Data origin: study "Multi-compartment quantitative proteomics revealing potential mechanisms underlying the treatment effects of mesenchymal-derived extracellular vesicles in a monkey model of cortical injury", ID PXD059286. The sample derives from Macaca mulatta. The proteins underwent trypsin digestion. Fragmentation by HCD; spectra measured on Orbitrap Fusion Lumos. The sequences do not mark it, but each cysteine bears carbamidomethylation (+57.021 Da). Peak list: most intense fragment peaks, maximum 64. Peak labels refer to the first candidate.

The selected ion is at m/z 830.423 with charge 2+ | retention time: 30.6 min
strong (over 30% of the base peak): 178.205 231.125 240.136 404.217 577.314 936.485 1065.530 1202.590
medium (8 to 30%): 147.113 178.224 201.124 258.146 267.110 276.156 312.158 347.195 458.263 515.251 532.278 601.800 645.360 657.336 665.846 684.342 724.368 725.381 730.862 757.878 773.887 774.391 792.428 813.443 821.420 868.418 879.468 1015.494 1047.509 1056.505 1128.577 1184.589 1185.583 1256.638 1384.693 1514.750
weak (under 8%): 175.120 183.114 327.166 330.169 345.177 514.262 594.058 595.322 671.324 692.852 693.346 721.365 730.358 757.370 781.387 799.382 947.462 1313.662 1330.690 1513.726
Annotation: 147.113 -> y1 +K, 276.156 -> y2 +E, 347.195 -> y3 +A, 404.217 -> y4 +G, 532.278 -> y5 +Q, 645.360 -> y6 +L, 792.428 -> y7 +F, 879.468 -> y8 +S, 936.485 -> y9 +G, 1065.530 -> y10 +E, 1202.590 -> y11 +H, 601.800 -> y11^2+, 1330.690 -> y12 +K, 665.846 -> y12^2+, 730.358 -> y13^2+ +E, 773.887 -> y14^2+ +S, 201.124 -> b2 +LS, 330.169 -> b3 +E, 458.263 -> b4 +K, 595.322 -> b5 +H, 724.368 -> b6 +E, 781.387 -> b7 +G, 868.418 -> b8 +S, 1015.494 -> b9 +F, 1128.577 -> b10 +L, 1256.638 -> b11 +Q, 1313.662 -> b12 +G, 657.336 -> b12^2+, 1384.693 -> b13 +A, 692.852 -> b13^2+, 1513.726 -> b14 +E, 757.370 -> b14^2+, 258.146 -> y2-18, 514.262 -> y5-18, 515.251 -> y5-17, 1047.509 -> y10-18, 1184.589 -> y11-18, 1185.583 -> y11-17, 721.365 -> y13-18^2+, 183.114 -> b2-18, 312.158 -> b3-18, 577.314 -> b5-18, 684.342 -> b13-17^2+, 821.420 -> prec-18^2+, 267.110 -> HE internal, 327.166 -> SEK-18 internal, 345.177 -> SEK internal, 730.862 -> y13^2+ 13C, 757.878 -> b14^2+ 13C, 774.391 -> y14^2+ 13C
Peptide candidates:
#1 LSEKHEGSFLQGAEK - 99%
Modifications: none
Calculated monoisotopic mass: 1658.8264 Da
Bond coverage: 14 of 14
Measured neutral mass: 1658.831 Da